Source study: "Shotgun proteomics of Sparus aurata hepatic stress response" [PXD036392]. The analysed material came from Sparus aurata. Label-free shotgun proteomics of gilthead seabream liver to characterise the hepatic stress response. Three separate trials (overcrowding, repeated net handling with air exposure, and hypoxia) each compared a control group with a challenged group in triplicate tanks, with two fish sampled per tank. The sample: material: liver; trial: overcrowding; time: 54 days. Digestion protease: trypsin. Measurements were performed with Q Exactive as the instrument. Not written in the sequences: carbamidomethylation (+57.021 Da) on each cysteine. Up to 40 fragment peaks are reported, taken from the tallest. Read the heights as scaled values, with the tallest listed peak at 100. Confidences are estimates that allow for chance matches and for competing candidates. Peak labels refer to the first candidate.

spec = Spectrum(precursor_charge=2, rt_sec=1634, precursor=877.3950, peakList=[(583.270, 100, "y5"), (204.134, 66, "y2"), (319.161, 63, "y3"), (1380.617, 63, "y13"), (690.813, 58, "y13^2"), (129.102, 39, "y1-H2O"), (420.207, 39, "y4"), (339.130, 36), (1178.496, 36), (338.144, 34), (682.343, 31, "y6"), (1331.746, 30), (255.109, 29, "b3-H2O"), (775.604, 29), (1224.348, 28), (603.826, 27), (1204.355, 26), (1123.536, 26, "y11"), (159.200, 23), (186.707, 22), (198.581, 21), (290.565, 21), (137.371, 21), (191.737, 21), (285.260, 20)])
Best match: QGSTPCQNGAAVYTN[Deamidated]GK (90%)
Elemental formula: C71H112N22O28S | Error: +1.0 ppm | Backbone bonds with an ion: 7 of 16 | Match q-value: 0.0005 | Observed mass: 1752.775 Da